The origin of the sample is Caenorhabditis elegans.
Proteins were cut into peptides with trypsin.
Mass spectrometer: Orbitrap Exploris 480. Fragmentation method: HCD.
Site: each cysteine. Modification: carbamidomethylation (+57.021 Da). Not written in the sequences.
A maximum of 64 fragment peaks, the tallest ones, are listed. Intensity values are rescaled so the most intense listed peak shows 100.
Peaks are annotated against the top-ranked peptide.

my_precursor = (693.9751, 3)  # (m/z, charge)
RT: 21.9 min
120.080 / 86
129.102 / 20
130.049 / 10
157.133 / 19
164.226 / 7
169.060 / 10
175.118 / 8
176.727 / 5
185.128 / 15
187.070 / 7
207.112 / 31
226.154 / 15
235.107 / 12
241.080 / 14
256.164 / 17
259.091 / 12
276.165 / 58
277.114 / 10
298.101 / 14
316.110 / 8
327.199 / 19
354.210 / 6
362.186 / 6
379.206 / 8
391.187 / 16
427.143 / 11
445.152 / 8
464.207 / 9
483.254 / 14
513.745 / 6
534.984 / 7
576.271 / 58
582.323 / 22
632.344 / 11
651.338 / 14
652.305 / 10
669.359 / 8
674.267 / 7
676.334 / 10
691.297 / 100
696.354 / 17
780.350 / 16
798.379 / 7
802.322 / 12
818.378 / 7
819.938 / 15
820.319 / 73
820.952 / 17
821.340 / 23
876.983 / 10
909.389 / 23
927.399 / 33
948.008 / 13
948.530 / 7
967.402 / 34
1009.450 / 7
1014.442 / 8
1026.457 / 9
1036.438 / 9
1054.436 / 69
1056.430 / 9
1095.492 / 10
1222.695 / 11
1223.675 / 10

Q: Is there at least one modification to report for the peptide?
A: No, there is none to report.

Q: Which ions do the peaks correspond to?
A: [(175.118, "y1"), (276.165, "y2"), (391.187, "y3"), (576.271, "y5"), (691.297, "y6"), (967.402, "y8"), (1054.436, "y9"), (818.378, "y14^2"), (187.070, "b2"), (316.110, "b3"), (445.152, "b4"), (927.399, "b8"), (464.207, "b8^2"), (1026.457, "b9"), (513.745, "b9^2"), (674.267, "y6-17"), (802.322, "y7-18"), (1036.438, "y9-18"), (169.060, "b2-18"), (298.101, "b3-18"), (427.143, "b4-18"), (780.350, "b7-18"), (909.389, "b8-18"), (1009.450, "b9-17"), (1095.492, "b10-18"), (207.112, "int SF-28"), (226.154, "int PK"), (235.107, "int SF"), (241.080, "int EE-18"), (259.091, "int EE"), (277.114, "int FE"), (354.210, "int PKQ"), (483.254, "int EPKQ"), (582.323, "int PKQEV"), (120.080, "imm F")]

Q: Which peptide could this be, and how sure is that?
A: EGEEPKQEVSFEDGQDTR (prob. 0.99)

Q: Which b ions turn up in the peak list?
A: b2, b3, b4, b8 and b9.

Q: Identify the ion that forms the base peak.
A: For m/z 691.297, the assignment is y6: the last 6 residues (DGQDTR), charge 1+.

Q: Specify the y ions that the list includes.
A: y1, y2, y3, y5, y6, y8, y9 and y14.

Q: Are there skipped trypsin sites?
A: missed=1; after K6.